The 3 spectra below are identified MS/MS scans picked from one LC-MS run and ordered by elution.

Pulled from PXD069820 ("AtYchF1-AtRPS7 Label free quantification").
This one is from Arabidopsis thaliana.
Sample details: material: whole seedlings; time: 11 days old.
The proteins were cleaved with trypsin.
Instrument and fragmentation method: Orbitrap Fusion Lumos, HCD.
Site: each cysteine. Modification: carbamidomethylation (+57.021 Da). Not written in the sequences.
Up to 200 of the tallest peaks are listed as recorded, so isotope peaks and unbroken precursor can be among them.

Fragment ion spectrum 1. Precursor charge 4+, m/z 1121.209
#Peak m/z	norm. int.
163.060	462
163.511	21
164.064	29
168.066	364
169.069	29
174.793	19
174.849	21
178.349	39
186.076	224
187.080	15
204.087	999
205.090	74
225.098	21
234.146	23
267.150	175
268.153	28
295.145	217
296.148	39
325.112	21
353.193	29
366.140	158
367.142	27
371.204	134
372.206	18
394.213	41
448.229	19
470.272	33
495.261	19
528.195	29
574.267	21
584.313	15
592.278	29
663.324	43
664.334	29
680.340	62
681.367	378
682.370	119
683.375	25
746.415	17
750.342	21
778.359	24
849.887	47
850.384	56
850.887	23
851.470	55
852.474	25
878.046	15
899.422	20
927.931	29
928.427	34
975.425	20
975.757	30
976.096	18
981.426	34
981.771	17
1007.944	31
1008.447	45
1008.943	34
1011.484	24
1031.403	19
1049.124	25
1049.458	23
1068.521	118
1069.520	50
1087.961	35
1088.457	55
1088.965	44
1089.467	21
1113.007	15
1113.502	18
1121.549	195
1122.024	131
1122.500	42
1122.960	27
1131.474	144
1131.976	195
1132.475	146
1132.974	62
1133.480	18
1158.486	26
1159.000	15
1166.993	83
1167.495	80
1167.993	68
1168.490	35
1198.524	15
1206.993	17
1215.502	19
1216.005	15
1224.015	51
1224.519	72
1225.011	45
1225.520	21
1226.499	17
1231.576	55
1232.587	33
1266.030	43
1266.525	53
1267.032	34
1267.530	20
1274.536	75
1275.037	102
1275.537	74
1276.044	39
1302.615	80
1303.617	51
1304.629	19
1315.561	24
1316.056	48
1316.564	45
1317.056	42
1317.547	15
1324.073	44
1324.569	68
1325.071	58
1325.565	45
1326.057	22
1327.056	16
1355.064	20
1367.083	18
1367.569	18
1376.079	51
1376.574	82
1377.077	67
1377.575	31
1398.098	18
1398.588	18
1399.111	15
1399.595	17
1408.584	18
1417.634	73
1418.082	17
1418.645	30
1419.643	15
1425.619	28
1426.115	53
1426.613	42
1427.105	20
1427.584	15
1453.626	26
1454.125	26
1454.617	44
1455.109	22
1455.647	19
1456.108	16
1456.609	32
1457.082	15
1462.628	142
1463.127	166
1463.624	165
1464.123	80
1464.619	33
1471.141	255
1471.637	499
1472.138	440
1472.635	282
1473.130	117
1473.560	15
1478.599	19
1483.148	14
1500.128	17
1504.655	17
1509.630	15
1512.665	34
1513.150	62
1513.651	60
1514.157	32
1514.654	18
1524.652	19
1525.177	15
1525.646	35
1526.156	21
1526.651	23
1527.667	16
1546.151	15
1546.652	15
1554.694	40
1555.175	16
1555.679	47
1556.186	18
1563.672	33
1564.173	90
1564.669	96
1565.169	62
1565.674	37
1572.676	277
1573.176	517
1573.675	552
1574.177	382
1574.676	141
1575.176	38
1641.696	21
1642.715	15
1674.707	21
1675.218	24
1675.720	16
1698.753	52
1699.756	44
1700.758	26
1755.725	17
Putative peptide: FFVTN[Glycan:HexNAc2Hex7]ASCCGVGSHDAYGCGLPNVHSK (0.90)
Calculated mass: 4480.8027 Da
Labelled peaks:
ion	m/z
y2+	234.146
y3+	371.204
y4+	470.272
y5+	584.313
y6+	681.367
y8+	851.470
y9+	1011.484
y10+	1068.521
y11+	1231.576
y12+	1302.615
y13+	1417.634
y14+	1554.694
y16+	1698.753
y16++	849.887
y17++	899.422
y18++	927.931
y19++	1007.944
y20++	1087.961
y21++	1131.474
y22++	1166.993
y23++	1224.015
y24++	1274.536
y25++	1324.073
b2+	295.145
b3+	394.213
b4+	495.261
b6+	680.340
b14+	1524.652
b26++	1398.098
y3-H2O+	353.193
y21-NH3++	1122.960
y22-NH3++	1158.486
y23-NH3++	1215.502
y24-NH3++	1266.030
y25-NH3++	1315.561
b5-NH3+	592.278
b6-NH3+	663.324
b7-NH3+	750.342
b11-NH3+	1226.499
a2+	267.150
HexNAc-2H2O	168.066
HexNAc-H2O	186.076
HexNAc	204.087
HexHexNAc	366.140
Hex2HexNAc	528.195
Y0++	1471.141
Y1++	1572.676
SH internal	225.098
PNVH internal	448.229
HexNAc-2H2O M+1	169.069
HexNAc-H2O M+1	187.080
HexNAc M+1	205.090
a2+ M+1	268.153
b2+ M+1	296.148
HexHexNAc M+1	367.142
y3+ M+1	372.206
b6-NH3+ M+1	664.334
y6+ M+1	682.370
y6+ M+2	683.375
y16++ M+1	850.384
y16++ M+2	850.887
y8+ M+1	852.474
y18++ M+1	928.427
y19++ M+1	1008.447
y19++ M+2	1008.943
y10+ M+1	1069.520
y20++ M+1	1088.457
y20++ M+2	1088.965
y20++ M+3	1089.467
y21++ M+1	1131.976
y21++ M+2	1132.475
y21++ M+3	1132.974
y22++ M+1	1167.495
y22++ M+2	1167.993
y22++ M+3	1168.490
y23-NH3++ M+1	1216.005
y23++ M+1	1224.519
y23++ M+2	1225.011
y23++ M+3	1225.520
y11+ M+1	1232.587
y24-NH3++ M+1	1266.525
y24-NH3++ M+2	1267.032
y24-NH3++ M+3	1267.530
y24++ M+1	1275.037
y24++ M+2	1275.537
y24++ M+3	1276.044
y12+ M+1	1303.617
y12+ M+2	1304.629
y25-NH3++ M+1	1316.056
y25-NH3++ M+2	1316.564
y25-NH3++ M+3	1317.056
y25++ M+1	1324.569
y25++ M+2	1325.071
y25++ M+3	1325.565
b26++ M+1	1398.588
y13+ M+1	1418.645
y13+ M+2	1419.643
Y0++ M+1	1471.637
Y0++ M+2	1472.138
Y0++ M+3	1472.635
b14+ M+1	1525.646
b14+ M+2	1526.651
b14+ M+3	1527.667
Y1++ M+1	1573.176
Y1++ M+2	1573.675
Y1++ M+3	1574.177
y16+ M+1	1699.756
y16+ M+2	1700.758

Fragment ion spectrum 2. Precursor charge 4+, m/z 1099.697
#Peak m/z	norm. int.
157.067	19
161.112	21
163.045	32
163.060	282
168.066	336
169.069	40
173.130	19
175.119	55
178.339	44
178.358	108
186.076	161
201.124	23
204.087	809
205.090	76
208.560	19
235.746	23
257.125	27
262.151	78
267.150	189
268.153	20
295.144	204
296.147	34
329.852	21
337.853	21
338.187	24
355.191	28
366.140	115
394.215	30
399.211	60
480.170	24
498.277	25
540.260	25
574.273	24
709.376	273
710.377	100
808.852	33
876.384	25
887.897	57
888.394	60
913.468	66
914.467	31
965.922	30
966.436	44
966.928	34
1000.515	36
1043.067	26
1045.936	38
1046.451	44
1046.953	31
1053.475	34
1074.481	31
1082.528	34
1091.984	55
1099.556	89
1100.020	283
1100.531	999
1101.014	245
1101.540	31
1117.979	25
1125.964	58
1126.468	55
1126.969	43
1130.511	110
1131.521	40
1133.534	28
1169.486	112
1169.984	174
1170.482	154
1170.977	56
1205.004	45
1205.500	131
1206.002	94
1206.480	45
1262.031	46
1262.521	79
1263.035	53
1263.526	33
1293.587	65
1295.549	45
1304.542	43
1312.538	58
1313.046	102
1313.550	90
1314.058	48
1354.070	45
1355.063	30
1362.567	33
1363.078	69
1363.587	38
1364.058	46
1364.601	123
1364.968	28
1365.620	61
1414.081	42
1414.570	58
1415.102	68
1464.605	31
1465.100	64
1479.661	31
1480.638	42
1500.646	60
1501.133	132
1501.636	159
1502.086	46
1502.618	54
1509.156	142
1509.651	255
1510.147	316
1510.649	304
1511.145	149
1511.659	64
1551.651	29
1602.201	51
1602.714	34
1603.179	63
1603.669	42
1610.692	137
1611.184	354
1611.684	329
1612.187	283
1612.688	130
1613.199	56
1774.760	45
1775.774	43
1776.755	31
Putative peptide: FFVTN[Glycan:HexNAc2Hex6]ASCCGVGTHDAYGCGFPNVHSR (0.90)
Calculated mass: 4394.7560 Da
Labelled peaks:
ion	m/z
y1+	175.119
y2+	262.151
y3+	399.211
y4+	498.277
y6+	709.376
y6++	355.191
y8+	913.468
y10+	1130.511
y11+	1293.587
y12+	1364.601
y13+	1479.661
y14++	808.852
y16+	1774.760
y16++	887.897
y18++	965.922
y19++	1045.936
y20++	1125.964
y21++	1169.486
y22++	1205.004
y23++	1262.031
y24++	1312.538
b2+	295.144
b3+	394.215
a2+	267.150
HexNAc-2H2O	168.066
HexNAc-H2O	186.076
HexNAc	204.087
HexHexNAc	366.140
Y0++	1509.156
Y1++	1610.692
VT-CO internal	173.130
VT internal	201.124
HexNAc-2H2O M+1	169.069
HexNAc M+1	205.090
a2+ M+1	268.153
b2+ M+1	296.147
y6+ M+1	710.377
y16++ M+1	888.394
y8+ M+1	914.467
y20++ M+1	1126.468
y20++ M+2	1126.969
y10+ M+1	1131.521
y21++ M+1	1169.984
y21++ M+2	1170.482
y21++ M+3	1170.977
y24++ M+1	1313.046
y24++ M+2	1313.550
y24++ M+3	1314.058
Y0++ M+1	1509.651
Y0++ M+2	1510.147
Y0++ M+3	1510.649
Y1++ M+1	1611.184
Y1++ M+2	1611.684
Y1++ M+3	1612.187
y16+ M+1	1775.774

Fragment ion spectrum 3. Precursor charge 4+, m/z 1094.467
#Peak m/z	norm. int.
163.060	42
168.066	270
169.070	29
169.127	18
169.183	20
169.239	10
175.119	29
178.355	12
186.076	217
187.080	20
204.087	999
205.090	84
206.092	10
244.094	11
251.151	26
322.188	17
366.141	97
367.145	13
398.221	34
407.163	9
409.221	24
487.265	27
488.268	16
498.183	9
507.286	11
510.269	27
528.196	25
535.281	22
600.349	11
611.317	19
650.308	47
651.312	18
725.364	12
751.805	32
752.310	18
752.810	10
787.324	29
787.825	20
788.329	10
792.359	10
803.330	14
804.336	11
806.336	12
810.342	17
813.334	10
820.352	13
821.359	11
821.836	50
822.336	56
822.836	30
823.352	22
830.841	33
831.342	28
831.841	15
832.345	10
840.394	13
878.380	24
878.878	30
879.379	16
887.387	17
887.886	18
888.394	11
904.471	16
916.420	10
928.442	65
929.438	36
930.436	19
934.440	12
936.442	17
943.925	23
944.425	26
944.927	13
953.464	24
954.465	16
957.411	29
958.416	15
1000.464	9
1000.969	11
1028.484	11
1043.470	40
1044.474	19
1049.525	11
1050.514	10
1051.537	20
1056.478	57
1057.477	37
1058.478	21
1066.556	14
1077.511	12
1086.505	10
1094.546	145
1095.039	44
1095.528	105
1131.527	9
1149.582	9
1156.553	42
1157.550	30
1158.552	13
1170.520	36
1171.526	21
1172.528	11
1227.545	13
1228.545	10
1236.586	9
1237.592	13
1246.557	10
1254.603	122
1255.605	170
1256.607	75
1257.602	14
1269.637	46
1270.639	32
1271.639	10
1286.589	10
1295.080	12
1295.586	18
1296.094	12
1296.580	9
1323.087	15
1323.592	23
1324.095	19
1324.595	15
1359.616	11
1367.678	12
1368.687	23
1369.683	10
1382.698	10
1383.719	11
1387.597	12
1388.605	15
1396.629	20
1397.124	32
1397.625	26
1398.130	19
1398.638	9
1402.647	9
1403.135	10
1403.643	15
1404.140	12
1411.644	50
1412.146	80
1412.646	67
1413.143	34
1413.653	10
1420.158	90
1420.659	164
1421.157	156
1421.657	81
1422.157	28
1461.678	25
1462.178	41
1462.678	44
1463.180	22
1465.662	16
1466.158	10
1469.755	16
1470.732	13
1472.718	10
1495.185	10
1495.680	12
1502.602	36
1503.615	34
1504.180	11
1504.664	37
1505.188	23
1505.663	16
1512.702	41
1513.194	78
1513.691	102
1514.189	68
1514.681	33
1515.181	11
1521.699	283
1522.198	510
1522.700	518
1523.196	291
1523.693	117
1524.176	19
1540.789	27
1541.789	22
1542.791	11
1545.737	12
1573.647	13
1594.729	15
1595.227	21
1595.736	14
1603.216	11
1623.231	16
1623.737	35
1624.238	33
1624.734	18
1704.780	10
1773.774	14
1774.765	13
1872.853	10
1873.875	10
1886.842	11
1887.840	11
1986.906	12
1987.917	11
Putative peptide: LHFHDCFVNGCDASILLDNTTSFR, glycosylated (about 1534 Da of glycan, composition uncertain), taking the precursor as the M+2 isotope peak (0.90)
Labelled peaks:
ion	m/z
y1+	175.119
y2+	322.188
y3+	409.221
y4+	510.269
y5+	611.317
y6+	725.364
y7+	840.394
y8+	953.464
y9+	1066.556
y22++	1295.080
b2+	251.151
b3+	398.221
b4+	535.281
b5+	650.308
b6+	810.342
b7+	957.411
b8+	1056.478
b9+	1170.520
b10+	1227.545
b12+	1502.602
b12++	751.805
b13+	1573.647
b13++	787.324
b14++	830.841
b15+	1773.774
b15++	887.387
b16+	1886.842
b16++	943.925
y8-NH3+	936.442
y9-NH3+	1049.525
y19-H2O++	1086.505
b14-H2O++	821.836
b14-NH3++	822.336
b15-H2O++	878.380
b15-NH3++	878.878
a4+	507.286
a8+	1028.484
HexNAc-2H2O	168.066
HexNAc-H2O	186.076
HexNAc	204.087
HexHexNAc	366.141
Hex2HexNAc	528.196
Y0++	1420.158
Y1++	1521.699
Y2++	1623.231
HexNAc-2H2O M+1	169.070
HexNAc-H2O M+1	187.080
HexNAc M+1	205.090
HexNAc M+2	206.092
HexHexNAc M+1	367.145
b5+ M+1	651.312
b12++ M+1	752.310
b12++ M+2	752.810
b13++ M+1	787.825
b13++ M+2	788.329
b14-NH3++ M+1	822.836
b14++ M+1	831.342
b14++ M+2	831.841
b14++ M+3	832.345
b15-NH3++ M+1	879.379
b15++ M+1	887.886
b15++ M+2	888.394
b16++ M+1	944.425
b16++ M+2	944.927
y8+ M+1	954.465
b7+ M+1	958.416
b8+ M+1	1057.477
b8+ M+2	1058.478
b9+ M+1	1171.526
b9+ M+2	1172.528
b10+ M+1	1228.545
y22++ M+1	1295.586
y22++ M+2	1296.094
Y0++ M+1	1420.659
Y0++ M+2	1421.157
Y0++ M+3	1421.657
b12+ M+1	1503.615
Y1++ M+1	1522.198
Y1++ M+2	1522.700
Y1++ M+3	1523.196
Y2++ M+1	1623.737
Y2++ M+2	1624.238
Y2++ M+3	1624.734
b15+ M+1	1774.765
b16+ M+1	1887.840